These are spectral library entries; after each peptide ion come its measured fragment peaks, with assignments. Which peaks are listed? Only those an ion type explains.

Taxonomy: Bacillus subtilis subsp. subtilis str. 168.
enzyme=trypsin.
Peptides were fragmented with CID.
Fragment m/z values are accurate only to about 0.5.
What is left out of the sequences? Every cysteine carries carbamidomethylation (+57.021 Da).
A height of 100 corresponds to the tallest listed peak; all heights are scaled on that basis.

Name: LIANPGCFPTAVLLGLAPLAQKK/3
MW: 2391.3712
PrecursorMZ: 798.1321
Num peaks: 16
412.32 4 b4
661.33 50 y19³⁺ or y13²⁺
678.16 2 b13²⁺
684.60 5 y6
685.48 2 y6 13C
699.27 15 y20³⁺
723.00 3 y21³⁺
763.00 6 b15²⁺
834.38 16 y16²⁺
914.14 6 y17²⁺
925.68 4 y9
926.86 2 y9 13C
942.88 10 y18²⁺
991.40 100 y19²⁺
1048.40 14 y20²⁺
1083.96 31 y21²⁺
Assignment confidence: 99%

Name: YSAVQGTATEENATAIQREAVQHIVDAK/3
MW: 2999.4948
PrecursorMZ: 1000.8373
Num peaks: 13
421.21 4 b4
689.29 3 b7-H2O
894.20 10 y25³⁺
917.87 10 y26³⁺
1061.49 12 y19²⁺
1096.01 2 b21²⁺
1112.46 35 y20²⁺
1147.81 38 y21²⁺
1198.49 27 y22²⁺
1217.68 18 y23-H2O²⁺
1226.97 100 y23²⁺
1291.06 60 y24²⁺
1392.62 16 b26²⁺
Assignment confidence: 99%

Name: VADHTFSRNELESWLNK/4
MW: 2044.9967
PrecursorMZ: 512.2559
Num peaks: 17
261.12 4 y2
374.19 14 y3
375.19 3 y3 13C
424.41 9 b11³⁺ or y10-H2O³⁺
467.34 28 b12³⁺
560.31 12 y4
561.39 4 y4 13C
579.40 38 b10²⁺
626.32 54 y15³⁺
635.96 33 b11²⁺
647.37 29 y5
648.36 11 y5 13C
649.88 100 y16³⁺
700.56 35 b12²⁺
744.09 17 b13²⁺
776.43 13 y6
777.43 6 y6 13C
Assignment confidence: 99%

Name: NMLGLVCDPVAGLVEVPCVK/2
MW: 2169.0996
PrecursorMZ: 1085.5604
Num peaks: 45
503.31 100 y4
504.40 15 y4 13C
512.24 13 b5-NH3
529.36 9 b5
602.46 15 y5
611.39 12 b6-NH3
628.52 10 b6
713.50 4 y6-H2O
731.52 19 y6
732.64 4 y6 13C
771.65 9 b7-NH3
830.51 28 y7
831.68 9 y7 13C
903.49 22 b8
904.50 8 b8 13C
943.85 12 y8
944.82 5 y8 13C
1000.70 33 y9
1001.66 9 y9 13C
1028.70 6 y19²⁺
1054.67 8 y10-NH3
1071.85 30 y10
1072.71 15 y10 13C
1153.83 8 y11-NH3 or b11-NH3
1210.77 7 b12-NH3
1267.81 55 y12
1268.92 30 y12 13C
1312.91 5 a13
1340.85 13 b13
1341.74 10 b13 13C
1382.89 25 y13
1383.95 15 y13 13C
1439.94 19 b14
1440.96 7 b14 13C
1542.93 69 y14
1543.93 34 y14 13C
1568.78 15 b15
1569.93 12 b15 13C
1642.05 23 y15
1643.09 21 y15 13C
1651.03 12 b16-NH3
1651.93 7 b16-NH3 13C
1667.93 99 b16
1668.96 61 b16 13C
1812.13 12 y17
Assignment confidence: 99%

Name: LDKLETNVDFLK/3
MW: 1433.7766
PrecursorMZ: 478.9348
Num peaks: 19
201.14 4 a2
229.10 8 b2
260.20 2 y2
407.85 13 b7²⁺
448.70 39 b8-H2O²⁺ or b8-NH3²⁺
457.35 49 b8²⁺
522.31 100 y4
523.31 22 y4 13C
604.00 68 y10²⁺
621.48 6 y5
652.60 9 y11-H2O²⁺
661.53 39 y11²⁺
700.43 5 b6
735.51 3 y6
736.44 2 y6 13C
814.46 12 b7
815.46 5 b7 13C
913.61 11 b8
914.58 5 b8 13C
Assignment confidence: 90%